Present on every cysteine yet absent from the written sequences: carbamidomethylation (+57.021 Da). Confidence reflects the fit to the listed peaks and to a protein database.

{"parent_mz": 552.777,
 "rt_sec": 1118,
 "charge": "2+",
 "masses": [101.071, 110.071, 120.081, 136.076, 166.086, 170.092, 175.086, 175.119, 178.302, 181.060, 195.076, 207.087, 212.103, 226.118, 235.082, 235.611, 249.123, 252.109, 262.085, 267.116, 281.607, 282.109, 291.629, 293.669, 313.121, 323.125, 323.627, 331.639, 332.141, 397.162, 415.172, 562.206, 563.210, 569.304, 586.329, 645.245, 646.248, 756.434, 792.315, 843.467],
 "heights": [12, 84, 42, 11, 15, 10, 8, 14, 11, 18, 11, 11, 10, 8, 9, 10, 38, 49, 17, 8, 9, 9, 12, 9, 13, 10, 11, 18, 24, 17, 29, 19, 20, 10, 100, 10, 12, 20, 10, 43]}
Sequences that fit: {"NM[+15.9949]SGIPGAVSR": 0.90}
Formula: C44H77N15O16S
Share of listed intensity explained: 28%
Bonds covered: 4 of 10
Protein match: Mitochondrial ATP synthase F chain (O3P69_001614, A0AAW0V2Q0)
Location: 47-57
Observed mass: 1103.539 Da
Residues whose order the peaks leave open: N1-M2, G4-I5, P6-S10
Fragment matches:
586.329 → y6
843.467 → y9
756.434 → y8
262.085 → b2
175.119 → y1
569.304 → y6-17
293.669 → y6^2
226.118 → internal PGA

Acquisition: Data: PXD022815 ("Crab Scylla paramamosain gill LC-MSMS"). The sample was prepared from Scylla paramamosain. Proteolytic enzyme: trypsin. Mass spectrometer: Orbitrap Fusion Lumos. Fragmentation method: HCD.